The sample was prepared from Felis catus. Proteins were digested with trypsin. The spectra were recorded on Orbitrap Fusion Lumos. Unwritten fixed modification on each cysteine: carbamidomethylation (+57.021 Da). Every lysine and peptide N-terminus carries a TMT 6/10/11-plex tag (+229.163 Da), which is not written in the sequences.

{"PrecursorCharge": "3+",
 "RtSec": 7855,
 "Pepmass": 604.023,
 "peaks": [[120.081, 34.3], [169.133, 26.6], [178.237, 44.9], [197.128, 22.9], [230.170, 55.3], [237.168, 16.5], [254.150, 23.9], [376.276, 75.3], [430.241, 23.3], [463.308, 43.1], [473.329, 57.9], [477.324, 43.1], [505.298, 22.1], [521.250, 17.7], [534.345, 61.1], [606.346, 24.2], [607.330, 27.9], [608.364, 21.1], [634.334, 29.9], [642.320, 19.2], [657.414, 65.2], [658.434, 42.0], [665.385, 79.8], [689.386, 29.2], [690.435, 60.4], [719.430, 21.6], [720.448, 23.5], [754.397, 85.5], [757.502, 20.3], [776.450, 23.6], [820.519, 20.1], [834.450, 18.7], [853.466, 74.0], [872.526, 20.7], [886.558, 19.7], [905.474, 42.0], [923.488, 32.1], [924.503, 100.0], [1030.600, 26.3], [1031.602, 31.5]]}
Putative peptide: TEFFVAPVGVASK [very high, 99%]
Modifications: only the fixed ones | Molecular formula: C80[13C]8H138N16[15N]2O22 | Intensity explained: 43% | Observed mass: 1809.047 Da
Marked peaks:
| m/z | ion |
|---|---|
| 120.081 | imm. F |
| 230.170 | intact tag |
| 254.150 | int PVG |
| 376.276 | y1 |
| 463.308 | y2 |
| 534.345 | y3 |
| 607.330 | b3 |
| 690.435 | y5 |
| 754.397 | b4 |
| 853.466 | b5 |
| 886.558 | y7 |
| 924.503 | b6 |